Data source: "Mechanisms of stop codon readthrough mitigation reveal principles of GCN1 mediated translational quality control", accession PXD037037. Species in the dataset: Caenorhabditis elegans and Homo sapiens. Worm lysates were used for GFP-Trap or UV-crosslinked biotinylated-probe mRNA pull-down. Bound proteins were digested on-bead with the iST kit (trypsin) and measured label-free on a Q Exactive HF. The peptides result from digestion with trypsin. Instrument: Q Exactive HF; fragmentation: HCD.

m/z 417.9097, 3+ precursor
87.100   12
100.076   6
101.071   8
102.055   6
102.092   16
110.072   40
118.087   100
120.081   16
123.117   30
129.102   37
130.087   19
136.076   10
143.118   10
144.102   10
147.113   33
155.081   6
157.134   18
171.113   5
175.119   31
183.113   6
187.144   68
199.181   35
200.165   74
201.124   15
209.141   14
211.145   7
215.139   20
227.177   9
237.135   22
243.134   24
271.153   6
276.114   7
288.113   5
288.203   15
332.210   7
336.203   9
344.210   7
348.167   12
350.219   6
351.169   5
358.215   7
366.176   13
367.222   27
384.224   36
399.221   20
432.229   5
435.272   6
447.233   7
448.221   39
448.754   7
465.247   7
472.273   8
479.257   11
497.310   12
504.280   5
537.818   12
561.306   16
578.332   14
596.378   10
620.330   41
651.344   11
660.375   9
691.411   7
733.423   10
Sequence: ILEVHVLPGM[Oxidation]K (confidence 99%)
Calculated monoisotopic mass: 1250.7057 Da; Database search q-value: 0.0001; Protein match: DNaJ domain (Prokaryotic heat shock protein) (dnj-19, O16303); Precursor neutral mass: 1250.707 Da; Order taken from the database: G9-M10
Ion assignments: 102.055 E immonium; 110.072 H immonium; 129.102 y1-H2O; 130.087 y1-NH3; 147.113 y1; 199.181 a2; 227.177 b2; 336.203 int VHV; 348.167 int EVH-H2O; 350.219 int HVL; 351.169 y3; 366.176 int EVH; 367.222 y7-CH4SO^2; 384.224 y4-CH4SO; 399.221 y7^2; 448.221 y4; 448.754 y8^2; 465.247 int EVHV; 479.257 int LEVH; 497.310 y5-CH4SO; 561.306 y5; 596.378 y6-CH4SO; 660.375 y6; 691.411 b6